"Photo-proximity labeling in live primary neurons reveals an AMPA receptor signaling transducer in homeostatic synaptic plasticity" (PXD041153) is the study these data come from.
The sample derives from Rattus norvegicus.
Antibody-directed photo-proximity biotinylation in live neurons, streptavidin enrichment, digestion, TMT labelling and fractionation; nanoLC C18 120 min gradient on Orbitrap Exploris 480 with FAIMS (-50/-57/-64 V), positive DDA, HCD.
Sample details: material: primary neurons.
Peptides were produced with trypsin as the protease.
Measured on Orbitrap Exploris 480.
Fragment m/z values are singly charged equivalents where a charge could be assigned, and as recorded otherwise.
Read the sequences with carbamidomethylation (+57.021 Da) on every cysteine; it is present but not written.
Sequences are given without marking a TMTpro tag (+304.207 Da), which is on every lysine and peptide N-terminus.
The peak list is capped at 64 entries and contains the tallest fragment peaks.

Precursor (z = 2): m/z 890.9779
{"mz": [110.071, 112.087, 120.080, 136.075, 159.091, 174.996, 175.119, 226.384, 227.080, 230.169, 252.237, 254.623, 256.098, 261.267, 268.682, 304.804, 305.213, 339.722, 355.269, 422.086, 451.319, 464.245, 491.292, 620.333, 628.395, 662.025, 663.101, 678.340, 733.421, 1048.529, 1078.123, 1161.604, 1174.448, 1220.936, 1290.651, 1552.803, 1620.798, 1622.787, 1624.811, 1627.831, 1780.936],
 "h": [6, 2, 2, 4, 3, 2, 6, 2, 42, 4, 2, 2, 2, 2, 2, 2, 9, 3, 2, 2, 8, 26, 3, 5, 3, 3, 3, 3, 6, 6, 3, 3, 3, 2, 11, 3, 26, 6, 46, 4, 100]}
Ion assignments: p+ at 1780.936, y4+ at 464.245, y11+ at 1290.651, whole tag at 305.213, b3+ at 733.421, y1+ at 175.119, y9+ at 1048.529, b2+ at 620.333, W immonium at 159.091, b1+ at 491.292, y6+ at 678.340, y10+ at 1161.604, R-NH3 immonium at 112.087
Top candidate: WELLQQ(+0.98)VDTSTR - 50% or WELLQ(+0.98)QVDTSTR - 50%
Observed mass: 1779.941 Da